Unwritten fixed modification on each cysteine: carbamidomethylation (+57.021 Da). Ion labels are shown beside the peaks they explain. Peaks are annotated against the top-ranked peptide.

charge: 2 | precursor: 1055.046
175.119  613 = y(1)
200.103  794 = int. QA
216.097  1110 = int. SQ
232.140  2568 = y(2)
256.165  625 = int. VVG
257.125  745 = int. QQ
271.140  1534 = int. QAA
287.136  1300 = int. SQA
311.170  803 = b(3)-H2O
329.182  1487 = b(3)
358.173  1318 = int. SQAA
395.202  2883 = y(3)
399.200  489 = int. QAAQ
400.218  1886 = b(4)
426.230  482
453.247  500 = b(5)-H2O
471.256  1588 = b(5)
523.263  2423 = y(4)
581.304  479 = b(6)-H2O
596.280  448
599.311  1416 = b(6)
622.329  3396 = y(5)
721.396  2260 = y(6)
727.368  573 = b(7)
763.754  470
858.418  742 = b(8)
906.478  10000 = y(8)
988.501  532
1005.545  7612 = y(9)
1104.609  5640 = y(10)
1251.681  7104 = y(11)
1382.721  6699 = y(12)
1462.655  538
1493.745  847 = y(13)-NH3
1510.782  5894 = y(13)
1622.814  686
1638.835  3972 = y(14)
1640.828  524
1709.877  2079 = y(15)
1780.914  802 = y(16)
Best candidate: LSQAAQQMFVVGQVVQYGR
Confidence: secure, 99%
Mods: none | Formula: C93H149N27O27S | Theoretical neutral mass: 2108.0837 Da | Bond coverage: 15 of 18 | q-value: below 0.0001 | Measured neutral mass: 2108.077 Da | Order taken from the database: L1-Q3, G12-Q13

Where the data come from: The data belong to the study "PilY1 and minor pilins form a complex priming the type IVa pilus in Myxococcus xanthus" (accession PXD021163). Derived from Myxococcus xanthus DK 1622. Conditions of this sample: strain: DK1622 derivative. Enzymatic digestion was performed using trypsin. The spectra were recorded on Q Exactive.